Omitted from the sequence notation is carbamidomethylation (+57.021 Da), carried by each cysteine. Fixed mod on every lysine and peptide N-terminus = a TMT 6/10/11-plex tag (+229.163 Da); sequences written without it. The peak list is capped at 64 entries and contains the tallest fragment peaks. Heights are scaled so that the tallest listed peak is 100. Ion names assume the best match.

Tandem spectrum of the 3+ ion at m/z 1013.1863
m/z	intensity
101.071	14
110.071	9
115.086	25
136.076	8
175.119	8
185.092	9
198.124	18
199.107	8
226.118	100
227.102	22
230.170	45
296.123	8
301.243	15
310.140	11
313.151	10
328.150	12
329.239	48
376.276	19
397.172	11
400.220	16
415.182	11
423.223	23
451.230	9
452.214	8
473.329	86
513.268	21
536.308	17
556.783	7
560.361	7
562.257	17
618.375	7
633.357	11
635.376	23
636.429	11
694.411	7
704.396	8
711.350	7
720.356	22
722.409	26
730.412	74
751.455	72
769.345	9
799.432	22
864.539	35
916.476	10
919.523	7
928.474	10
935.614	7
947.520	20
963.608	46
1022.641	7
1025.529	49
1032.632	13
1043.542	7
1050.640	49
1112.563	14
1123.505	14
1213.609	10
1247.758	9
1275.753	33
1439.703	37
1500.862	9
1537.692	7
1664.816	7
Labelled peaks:
* 226.118 = int. PQ
* 473.329 = y2
* 730.412 = y4
* 751.455 = b5
* 1025.529 = y7-H3PO4
* 1050.640 = b8
* 329.239 = b1
* 963.608 = b7
* 230.170 = whole tag
* 1439.703 = y11-H3PO4
* 864.539 = b6
* 1275.753 = b10
* 423.223 = int. PPLD
* 635.376 = int. PPLDLV
* 720.356 = y11-H3PO4^2+
* 227.102 = int. PE
* 799.432 = y5-H3PO4
* 513.268 = y7-H3PO4^2+
* 376.276 = y1
* 198.124 = int. PQ-CO
* 562.257 = y7^2+
* 536.308 = int. PPLDL
* 400.220 = y5-H3PO4^2+
* 301.243 = a1
* 1112.563 = y8-H3PO4
* 1123.505 = y7
* 101.071 = imm(Q)
* 1032.632 = b8-H2O
* 328.150 = int. PET
* 636.429 = b4
* 415.182 = int. PETS
* 310.140 = int. PET-H2O
* 633.357 = y3
* 1213.609 = y9-H3PO4
* 928.474 = y6-H3PO4
* 313.151 = int. SPQ
* 769.345 = y11^2+
* 451.230 = int. PQPQ
* 1500.862 = b12
* 1247.758 = a10
* 185.092 = int. SP
* 452.214 = int. PQPE
* 199.107 = int. PE-CO
* 1664.816 = y13-H3PO4
* 1022.641 = a8
* 1537.692 = y11
* 935.614 = a7
* 556.783 = y8-H3PO4^2+
Plausible peptides:
#1 VPPLDLVSPQPQPETSPES(+79.97)PCPK, firm
Modified residues: phosphorylation on S19; Theoretical neutral mass: 3036.5285 Da; Mass error: +2.8 ppm; Share of listed intensity explained: 87%; Observed mass: 3036.537 Da; Residues whose order the peaks leave open: P2-L4, P9-Q10, P11-Q12, P13-S16, P17-S19

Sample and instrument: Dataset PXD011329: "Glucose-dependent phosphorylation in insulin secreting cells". Species: Rattus norvegicus. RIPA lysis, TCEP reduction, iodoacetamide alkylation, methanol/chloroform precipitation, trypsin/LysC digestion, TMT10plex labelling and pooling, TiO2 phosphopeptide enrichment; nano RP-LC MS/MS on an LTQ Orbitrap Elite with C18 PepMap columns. The digest was prepared with trypsin. These spectra were measured on LTQ Orbitrap Elite.